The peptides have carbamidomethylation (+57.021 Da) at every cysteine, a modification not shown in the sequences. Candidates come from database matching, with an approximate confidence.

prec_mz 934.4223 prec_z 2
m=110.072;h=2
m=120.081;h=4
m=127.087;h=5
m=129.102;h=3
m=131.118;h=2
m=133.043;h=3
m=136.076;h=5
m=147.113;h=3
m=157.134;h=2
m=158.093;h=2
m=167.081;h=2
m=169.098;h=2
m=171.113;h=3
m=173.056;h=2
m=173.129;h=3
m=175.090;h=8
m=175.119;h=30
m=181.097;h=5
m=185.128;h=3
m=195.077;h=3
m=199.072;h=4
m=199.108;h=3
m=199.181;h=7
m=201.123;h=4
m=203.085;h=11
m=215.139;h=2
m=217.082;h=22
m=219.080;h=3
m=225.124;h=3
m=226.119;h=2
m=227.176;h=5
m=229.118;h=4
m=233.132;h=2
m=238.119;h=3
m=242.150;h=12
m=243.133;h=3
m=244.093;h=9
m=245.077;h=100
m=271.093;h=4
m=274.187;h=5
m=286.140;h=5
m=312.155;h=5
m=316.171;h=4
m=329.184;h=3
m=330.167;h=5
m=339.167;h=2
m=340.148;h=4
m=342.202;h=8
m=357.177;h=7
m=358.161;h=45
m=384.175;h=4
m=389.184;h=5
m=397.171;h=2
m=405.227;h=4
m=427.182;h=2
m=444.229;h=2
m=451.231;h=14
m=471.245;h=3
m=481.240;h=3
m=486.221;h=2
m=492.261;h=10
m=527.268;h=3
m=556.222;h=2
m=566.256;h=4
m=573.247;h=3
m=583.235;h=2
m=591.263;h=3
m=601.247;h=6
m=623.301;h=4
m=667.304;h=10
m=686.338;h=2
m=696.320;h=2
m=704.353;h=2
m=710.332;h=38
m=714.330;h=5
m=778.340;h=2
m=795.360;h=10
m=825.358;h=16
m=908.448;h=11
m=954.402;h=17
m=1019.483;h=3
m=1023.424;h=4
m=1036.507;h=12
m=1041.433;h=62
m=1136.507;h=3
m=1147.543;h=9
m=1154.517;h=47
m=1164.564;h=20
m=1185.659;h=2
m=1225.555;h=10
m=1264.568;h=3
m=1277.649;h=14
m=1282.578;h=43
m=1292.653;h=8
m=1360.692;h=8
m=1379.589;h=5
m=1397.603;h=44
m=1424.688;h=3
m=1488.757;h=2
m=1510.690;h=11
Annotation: 175.119 is y1, 274.187 is y2, 405.227 is y3, 492.261 is y4, 623.301 is y5, 710.332 is y6, 825.358 is y7, 954.402 is y8, 1041.433 is y9, 1154.517 is y10, 1225.555 is y11, 1282.578 is y12, 1397.603 is y13, 1510.690 is y14, 245.077 is b2, 358.161 is b3, 471.245 is b4, 714.330 is b7, 158.093 is y1-NH3, 1023.424 is y9-H2O, 1136.507 is y10-H2O, 1264.568 is y12-H2O, 1379.589 is y13-H2O, 340.148 is b3-H2O, 696.320 is b7-H2O, 217.082 is a2, 330.167 is a3, 686.338 is a7, 157.134 is AL-CO internal, 173.056 is DG internal, 173.129 is LS-CO internal, 185.128 is AL internal, 199.181 is LL-CO internal, 201.123 is LS internal, 215.139 is EL-CO internal, 219.080 is SM internal, 225.124 is EL-H2O internal, 227.176 is LL internal, 229.118 is LD internal, 242.150 is GAL internal, 243.133 is EL internal, 244.093 is DGA internal, 286.140 is LDG internal, 329.184 is GALS internal, 342.202 is LLD internal, 357.177 is LDGA internal
Best match: DELLDGALSEDSMSMVR (99%)
PTMs: none
Formula: C75H126N20O31S2
Mass error: -2.1 ppm
Explained intensity: 70%
Bond coverage: 15 of 16
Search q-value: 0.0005

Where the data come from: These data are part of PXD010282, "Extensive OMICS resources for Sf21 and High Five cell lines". The study's record names Spodoptera frugiperda and Trichoplusia ni. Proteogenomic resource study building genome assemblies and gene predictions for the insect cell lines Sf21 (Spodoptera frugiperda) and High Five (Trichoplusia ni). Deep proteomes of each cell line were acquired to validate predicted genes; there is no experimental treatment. Sample conditions: strain: Sf21; material: cells; extract: tryptic peptides, high pH reversed-phase prefractionated; method: MaxQuant Andromeda peak list, HCD FTMS. Proteolysis was carried out with trypsin. Where isotope peaks gave a fragment's charge, it was converted to its singly charged m/z.